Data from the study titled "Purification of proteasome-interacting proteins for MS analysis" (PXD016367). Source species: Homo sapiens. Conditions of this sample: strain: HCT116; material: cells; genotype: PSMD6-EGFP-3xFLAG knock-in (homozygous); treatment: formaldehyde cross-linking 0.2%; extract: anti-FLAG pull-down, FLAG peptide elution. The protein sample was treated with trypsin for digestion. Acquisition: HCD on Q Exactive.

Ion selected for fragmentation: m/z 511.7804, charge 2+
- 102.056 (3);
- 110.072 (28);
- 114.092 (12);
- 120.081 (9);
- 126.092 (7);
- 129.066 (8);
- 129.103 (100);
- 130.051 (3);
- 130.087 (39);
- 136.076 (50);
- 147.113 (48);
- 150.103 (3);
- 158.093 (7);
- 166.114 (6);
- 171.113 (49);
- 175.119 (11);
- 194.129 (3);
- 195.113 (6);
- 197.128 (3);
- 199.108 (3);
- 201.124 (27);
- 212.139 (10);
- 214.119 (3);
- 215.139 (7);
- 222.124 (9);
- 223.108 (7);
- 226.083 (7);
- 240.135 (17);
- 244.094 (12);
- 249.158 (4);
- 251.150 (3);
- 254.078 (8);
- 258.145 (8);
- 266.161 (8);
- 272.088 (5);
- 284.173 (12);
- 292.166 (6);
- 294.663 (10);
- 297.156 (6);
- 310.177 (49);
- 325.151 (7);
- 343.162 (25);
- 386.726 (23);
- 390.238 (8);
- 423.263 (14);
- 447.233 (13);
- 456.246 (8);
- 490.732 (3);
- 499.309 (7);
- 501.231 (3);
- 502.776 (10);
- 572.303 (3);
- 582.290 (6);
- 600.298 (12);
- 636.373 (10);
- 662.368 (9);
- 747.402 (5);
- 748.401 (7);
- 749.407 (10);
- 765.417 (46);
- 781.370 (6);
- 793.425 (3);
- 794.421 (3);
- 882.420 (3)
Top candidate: (ac)-SKENVLYK
ID confidence: 90%
Formula: C46H75N11O15
Organism: Homo sapiens
Stretches of unproven order: none
Peak assignments: a1 at 102.056, y1-H2O at 129.103, b1 at 130.051, y1-NH3 at 130.087, immonium Y at 136.076, y1 at 147.113, b2-H2O at 240.135, b2 at 258.145, y2-H2O at 292.166, y2 at 310.177, int ENV-H2O at 325.151, int ENV at 343.162, y3 at 423.263, int ENVL at 456.246, b4 at 501.231, p-H2O++ at 502.776, a5 at 572.303, b5-H2O at 582.290, b5 at 600.298, y5 at 636.373, y6-H2O at 747.402, y6 at 765.417